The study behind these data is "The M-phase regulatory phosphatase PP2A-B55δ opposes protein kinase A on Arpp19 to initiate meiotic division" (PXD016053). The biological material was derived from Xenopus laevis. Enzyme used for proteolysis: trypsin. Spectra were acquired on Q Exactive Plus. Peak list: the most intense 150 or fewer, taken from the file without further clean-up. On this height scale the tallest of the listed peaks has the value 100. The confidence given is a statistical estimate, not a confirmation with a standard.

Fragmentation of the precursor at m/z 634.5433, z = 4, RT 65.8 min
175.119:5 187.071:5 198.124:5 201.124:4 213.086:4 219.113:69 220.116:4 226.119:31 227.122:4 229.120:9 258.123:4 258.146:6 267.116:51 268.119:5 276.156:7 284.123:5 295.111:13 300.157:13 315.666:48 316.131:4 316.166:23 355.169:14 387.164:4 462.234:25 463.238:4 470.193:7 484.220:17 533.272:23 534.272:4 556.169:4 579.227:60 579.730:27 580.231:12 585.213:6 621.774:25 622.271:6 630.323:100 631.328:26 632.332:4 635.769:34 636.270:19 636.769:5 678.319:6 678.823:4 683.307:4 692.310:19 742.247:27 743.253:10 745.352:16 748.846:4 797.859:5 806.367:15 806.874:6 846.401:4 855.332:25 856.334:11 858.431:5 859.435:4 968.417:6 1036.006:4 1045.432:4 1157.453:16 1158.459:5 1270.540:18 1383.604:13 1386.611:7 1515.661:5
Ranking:
* YMPQEDDWDRDLLLDPAWEK [0.90]
PTMs: none
Share of listed intensity explained: 40%
Bonds covered: 7 of 19
Order not fixed by the main ion series: Y1-M2, P3-L13, E19-K20
Fragment matches: {"276.156": "y2+", "462.234": "y3+", "533.272": "y4+", "630.323": "y5+", "315.666": "y5++", "745.352": "y6+", "858.431": "y7+", "295.111": "b2+", "258.146": "y2-H2O+", "267.116": "a2+", "284.123": "internal DPA", "387.164": "internal DRD", "484.220": "internal PAWE", "585.213": "internal PQEDD", "268.119": "a2+ M+1", "316.166": "y5++ M+1", "463.238": "y3+ M+1", "534.272": "y4+ M+1", "631.328": "y5+ M+1", "632.332": "y5+ M+2", "859.435": "y7+ M+1"}